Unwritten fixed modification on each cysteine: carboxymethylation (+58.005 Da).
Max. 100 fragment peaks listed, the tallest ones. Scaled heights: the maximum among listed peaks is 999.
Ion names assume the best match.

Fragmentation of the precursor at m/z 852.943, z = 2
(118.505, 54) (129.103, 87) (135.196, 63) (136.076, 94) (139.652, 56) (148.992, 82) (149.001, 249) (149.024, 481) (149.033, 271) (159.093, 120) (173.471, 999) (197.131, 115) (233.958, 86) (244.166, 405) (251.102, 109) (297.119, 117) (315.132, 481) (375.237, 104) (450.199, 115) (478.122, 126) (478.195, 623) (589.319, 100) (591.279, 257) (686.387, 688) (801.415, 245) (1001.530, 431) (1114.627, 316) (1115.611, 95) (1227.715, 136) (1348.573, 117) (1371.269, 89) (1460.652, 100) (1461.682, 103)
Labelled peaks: y_3 +LSR at 375.237, y_6 +PVD at 686.387, y_7 +D at 801.415, y_9 +SI at 1001.530, y_10 +I at 1114.627, b_3 +[Formyl]-TAN at 315.132, b_4 +Y at 478.195, b_5 +L at 591.279, b_3-H2O at 297.119, a_4 at 450.199, internal-PV at 197.131, immonium Y at 136.076
Assignment: [Formyl]-TANYLISIDPVDLSR
Probability correct: 85%
Alternatives: other (15%)
Modifications: formylation on the N-terminus; Chemical formula: C75H121N19O26; Calculated mass: 1703.8730 Da; Bonds covered: 7 of 14; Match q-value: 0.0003; Protein: Tubby-related protein 3 (TULP3, O75386); Position in protein: 246-260; Organism: Homo sapiens; Neutral mass: 1703.871 Da; Residues the ladder does not order: T1-N3, S7-I8, P10-D12, L13-R15

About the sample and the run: The sample was sourced from Homo sapiens. BioID proximity labelling in immortalized human podocytes with BirA-tagged RhoA, Rac1 and Cdc42 baits. Baits cover wild-type, nucleotide-free and constitutively active forms to map interactors of each nucleotide state. The sample: material: immortalized podocytes, streptavidin pulldown; treatment: BioID bait Rac1; genotype: wild type. Protein cleavage by trypsin. The mass spectrometer used for acquisition was Orbitrap Fusion.